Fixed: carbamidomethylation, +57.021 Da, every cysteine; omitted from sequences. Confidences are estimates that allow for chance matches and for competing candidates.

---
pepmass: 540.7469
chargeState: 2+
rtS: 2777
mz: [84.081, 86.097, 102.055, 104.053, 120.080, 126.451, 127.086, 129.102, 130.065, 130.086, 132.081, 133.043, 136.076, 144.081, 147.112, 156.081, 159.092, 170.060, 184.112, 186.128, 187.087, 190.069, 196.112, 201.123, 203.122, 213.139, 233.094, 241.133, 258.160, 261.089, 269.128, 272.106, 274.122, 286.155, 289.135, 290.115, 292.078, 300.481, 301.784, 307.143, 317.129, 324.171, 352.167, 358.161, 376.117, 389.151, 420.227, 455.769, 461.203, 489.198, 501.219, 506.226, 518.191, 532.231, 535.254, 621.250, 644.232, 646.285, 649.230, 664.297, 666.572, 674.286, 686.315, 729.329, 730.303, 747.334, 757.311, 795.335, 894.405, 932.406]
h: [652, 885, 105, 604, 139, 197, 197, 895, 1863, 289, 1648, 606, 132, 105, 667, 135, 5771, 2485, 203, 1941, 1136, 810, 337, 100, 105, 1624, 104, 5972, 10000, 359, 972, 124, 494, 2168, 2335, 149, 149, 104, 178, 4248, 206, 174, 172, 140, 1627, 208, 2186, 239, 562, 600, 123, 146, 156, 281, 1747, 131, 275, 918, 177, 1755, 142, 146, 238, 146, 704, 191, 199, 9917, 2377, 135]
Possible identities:
1) WVMEDLCK [99%]
PTMs: only the fixed ones | Formula: C47H73N11O14S2 | Monoisotopic mass: 1079.4780 Da | Explained intensity: 68% | Cleavages seen: 7 of 7 | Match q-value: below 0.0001 | Neutral mass: 1079.479 Da | Order not fixed by the main ion series: none
Marked peaks: 84.081 (immonium K-NH3), 86.097 (immonium L/I), 102.055 (immonium E), 104.053 (immonium M), 129.102 (y1-H2O), 130.086 (y1-NH3), 133.043 (immonium C(cam)), 147.112 (y1), 159.092 (immonium W), 233.094 (int. ME-CO), 258.160 (a2), 261.089 (int. ME), 274.122 (int. LC), 286.155 (b2), 289.135 (y2-H2O), 290.115 (y2-NH3), 307.143 (y2), 358.161 (int. EDL), 376.117 (int. MED), 389.151 (int. DLC), 420.227 (y3), 489.198 (int. MEDL), 518.191 (int. EDLC), 532.231 (p-NH3 2+), 535.254 (y4), 646.285 (y5-H2O), 664.297 (y5), 795.335 (y6), 894.405 (y7)

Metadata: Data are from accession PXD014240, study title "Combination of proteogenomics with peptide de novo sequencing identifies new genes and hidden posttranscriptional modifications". The sample derives from Sordaria macrospora. Experimental condition: strain: R19027 (wild type); genotype: wild type; genome: PRJNA391581; material: mycelium; time: 7 days; medium: BMM liquid medium; method: trypsin digestion, pH 8. enzyme=trypsin.